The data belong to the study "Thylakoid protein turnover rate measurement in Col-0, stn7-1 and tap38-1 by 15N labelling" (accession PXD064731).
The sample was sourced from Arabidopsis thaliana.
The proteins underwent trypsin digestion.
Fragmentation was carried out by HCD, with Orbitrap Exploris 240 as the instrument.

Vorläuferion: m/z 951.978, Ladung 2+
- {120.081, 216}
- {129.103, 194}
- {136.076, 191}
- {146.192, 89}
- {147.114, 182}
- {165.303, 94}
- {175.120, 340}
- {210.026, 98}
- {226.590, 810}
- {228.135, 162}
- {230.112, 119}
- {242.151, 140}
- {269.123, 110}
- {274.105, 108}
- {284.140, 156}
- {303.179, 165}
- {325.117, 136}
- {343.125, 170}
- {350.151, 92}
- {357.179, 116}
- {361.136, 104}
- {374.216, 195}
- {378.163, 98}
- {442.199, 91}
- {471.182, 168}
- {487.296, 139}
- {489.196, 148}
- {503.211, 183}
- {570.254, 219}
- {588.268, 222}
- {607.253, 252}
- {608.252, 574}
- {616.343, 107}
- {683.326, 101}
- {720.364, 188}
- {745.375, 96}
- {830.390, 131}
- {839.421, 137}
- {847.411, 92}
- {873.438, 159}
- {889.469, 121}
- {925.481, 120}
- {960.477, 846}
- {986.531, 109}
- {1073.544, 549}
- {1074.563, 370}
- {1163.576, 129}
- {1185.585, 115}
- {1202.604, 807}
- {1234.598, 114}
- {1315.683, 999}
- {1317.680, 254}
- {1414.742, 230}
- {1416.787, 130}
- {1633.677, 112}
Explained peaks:
175.12,y1 +R
303.18,y2 +Q
374.22,y3 +A
487.30,y4 +L
616.34,y5 +E
745.38,y6 +E
873.44,y7 +Q
960.48,y8 +S
1073.54,y9 +I
1202.60,y10 +E
1315.68,y11 +L
1414.74,y12 +V
361.14,b4
489.20,b5 +Q
588.27,b6 +V
830.39,b8 +LE
1185.59,y10-NH3
343.13,b4-H2O
471.18,b5-H2O
570.25,b6-H2O
683.33,b7-H2O
925.48,b9-H2O
228.14,QV internal
274.11,DGT internal
Peptide: SDGTQVLEISQEELAQR
Conf.: 99%
Share of listed intensity explained: 53%
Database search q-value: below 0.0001